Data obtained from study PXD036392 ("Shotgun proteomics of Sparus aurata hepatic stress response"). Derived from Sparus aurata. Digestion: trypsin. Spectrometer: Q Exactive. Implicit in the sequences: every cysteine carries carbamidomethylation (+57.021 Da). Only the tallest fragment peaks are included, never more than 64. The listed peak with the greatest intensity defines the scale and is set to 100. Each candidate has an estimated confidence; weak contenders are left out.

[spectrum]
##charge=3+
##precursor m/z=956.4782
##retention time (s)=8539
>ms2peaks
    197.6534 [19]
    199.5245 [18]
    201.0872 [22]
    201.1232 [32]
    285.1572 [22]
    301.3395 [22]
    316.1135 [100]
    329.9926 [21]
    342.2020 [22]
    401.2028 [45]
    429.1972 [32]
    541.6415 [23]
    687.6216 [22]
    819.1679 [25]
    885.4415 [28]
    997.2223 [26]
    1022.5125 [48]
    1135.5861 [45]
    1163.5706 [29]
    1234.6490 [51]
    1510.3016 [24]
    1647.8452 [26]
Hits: {"AEDIIFTSGGTEANNLVLHTAVEYFR": "90%"}
Mods: none | Chemical formula: C128H195N33O42 | Source protein: Selenocysteine lyase (SCLY, A0A671W1B2) | Position in protein: 125-150
Fragment annotation: 201.0872 [b2], 316.1135 [b3], 342.2020 [int. DII], 401.2028 [a4], 429.1972 [b4], 885.4415 [y7], 1022.5125 [y8], 1135.5861 [y9], 1163.5706 [y21 2+], 1234.6490 [y10]